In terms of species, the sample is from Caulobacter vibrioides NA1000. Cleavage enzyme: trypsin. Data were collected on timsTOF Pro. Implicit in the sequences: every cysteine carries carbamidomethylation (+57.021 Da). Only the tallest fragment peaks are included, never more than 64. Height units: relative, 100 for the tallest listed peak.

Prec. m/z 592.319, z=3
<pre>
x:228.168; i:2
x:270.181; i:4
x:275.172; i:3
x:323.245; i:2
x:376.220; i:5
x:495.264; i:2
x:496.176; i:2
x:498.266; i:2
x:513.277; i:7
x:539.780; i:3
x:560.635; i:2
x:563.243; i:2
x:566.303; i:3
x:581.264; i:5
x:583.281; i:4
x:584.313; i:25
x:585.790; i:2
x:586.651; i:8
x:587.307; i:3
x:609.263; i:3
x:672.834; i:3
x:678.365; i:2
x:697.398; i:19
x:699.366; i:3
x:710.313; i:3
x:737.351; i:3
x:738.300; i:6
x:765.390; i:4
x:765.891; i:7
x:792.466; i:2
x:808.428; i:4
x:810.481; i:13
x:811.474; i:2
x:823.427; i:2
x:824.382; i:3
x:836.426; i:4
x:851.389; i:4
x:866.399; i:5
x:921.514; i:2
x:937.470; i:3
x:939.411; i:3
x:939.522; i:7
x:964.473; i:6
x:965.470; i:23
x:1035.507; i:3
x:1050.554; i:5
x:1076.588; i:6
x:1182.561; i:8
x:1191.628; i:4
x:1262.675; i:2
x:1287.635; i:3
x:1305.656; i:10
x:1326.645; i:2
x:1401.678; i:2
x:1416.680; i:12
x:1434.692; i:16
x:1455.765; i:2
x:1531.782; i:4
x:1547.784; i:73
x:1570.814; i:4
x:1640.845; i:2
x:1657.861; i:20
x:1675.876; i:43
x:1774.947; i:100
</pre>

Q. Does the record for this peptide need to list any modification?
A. Modifications to report: none.

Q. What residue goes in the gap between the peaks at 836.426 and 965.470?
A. Peak-to-peak difference 129.044; matches glutamate (E), residue mass 129.043.

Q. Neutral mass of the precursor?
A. It is 1773.935 Da, since (m/z − 1.00728) × 3 gives that value.

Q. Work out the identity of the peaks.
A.
* 275.172 = y3 +AGK
* 376.220 = y4 +T
* 513.277 = y5 +H
* 584.313 = y6 +A
* 697.398 = y7 +I
* 810.481 = y8 +I
* 939.522 = y9 +E
* 1076.588 = y10 +H
* 1305.656 = y12 +ND
* 1434.692 = y13 +E
* 1547.784 = y14 +L
* 1675.876 = y15 +K
* 228.168 = b2 +VK
* 699.366 = b6
* 836.426 = b7 +H
* 965.470 = b8 +E
* 539.780 = b9²⁺ +I
* 1191.628 = b10 +I
* 1262.675 = b11 +A
* 495.264 = y5-H2O
* 566.303 = y6-H2O
* 792.466 = y8-H2O
* 921.514 = y9-H2O
* 1287.635 = y12-H2O
* 1416.680 = y13-H2O
* 765.390 = y14-H2O²⁺
* 765.891 = y14-NH3²⁺
* 1657.861 = y15-H2O
* 323.245 = b3-H2O
* 587.307 = b10-H2O²⁺
* 808.428 = a7
* 937.470 = a8
* 586.651 = precursor-NH3³⁺
* 1774.947 = precursor
* 496.176 = internal ENDH

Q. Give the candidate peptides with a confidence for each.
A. VKLENDHEIIAHTAGK
How sure: 99%